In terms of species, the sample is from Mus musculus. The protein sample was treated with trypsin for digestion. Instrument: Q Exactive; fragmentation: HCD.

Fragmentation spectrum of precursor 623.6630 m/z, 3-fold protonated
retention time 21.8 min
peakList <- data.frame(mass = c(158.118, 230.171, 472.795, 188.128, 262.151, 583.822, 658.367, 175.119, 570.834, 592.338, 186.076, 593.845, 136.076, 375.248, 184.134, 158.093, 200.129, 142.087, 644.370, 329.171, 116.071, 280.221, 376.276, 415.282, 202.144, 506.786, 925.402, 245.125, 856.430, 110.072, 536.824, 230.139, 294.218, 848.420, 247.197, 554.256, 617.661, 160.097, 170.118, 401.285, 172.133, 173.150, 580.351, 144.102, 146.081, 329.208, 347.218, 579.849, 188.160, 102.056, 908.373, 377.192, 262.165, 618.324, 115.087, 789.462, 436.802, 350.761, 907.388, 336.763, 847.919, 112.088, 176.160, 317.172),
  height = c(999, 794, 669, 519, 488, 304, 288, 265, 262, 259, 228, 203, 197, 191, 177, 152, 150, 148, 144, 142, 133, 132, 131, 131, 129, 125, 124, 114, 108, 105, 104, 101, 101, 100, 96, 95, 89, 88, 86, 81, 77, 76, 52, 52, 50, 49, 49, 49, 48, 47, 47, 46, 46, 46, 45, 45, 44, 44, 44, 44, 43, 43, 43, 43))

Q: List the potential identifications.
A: (tmt)-K(tmt)LEDQNEYESR (confidence 0.99)

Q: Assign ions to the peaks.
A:
y1 175.119
y2 262.151
y4 554.256
y7 925.402
b1^2+ 294.218
b2^2+ 350.761
b3^2+ 415.282
b4^2+ 472.795
b5^2+ 536.824
b6^2+ 593.845
b7^2+ 658.367
y1-NH3 158.093
y2-NH3 245.125
y7-H2O 907.388
y7-NH3 908.373
precursor-H2O^3+ 617.661
immonium E 102.056
immonium R-NH3 112.088
immonium Y 136.076
tag ion 230.171

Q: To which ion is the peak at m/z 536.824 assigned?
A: Peak at m/z 536.824, assigned b5^2+: the first 5 residues (KLEDQ), charge 2+.

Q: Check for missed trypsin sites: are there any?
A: Cleavage was missed after K1, for a total of 1.

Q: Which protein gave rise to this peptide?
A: Oxysterol-binding protein-related protein 9 (Osbpl9, A2A8Z1), residues 656 to 666.

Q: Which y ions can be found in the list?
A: y1, y2, y4 and y7.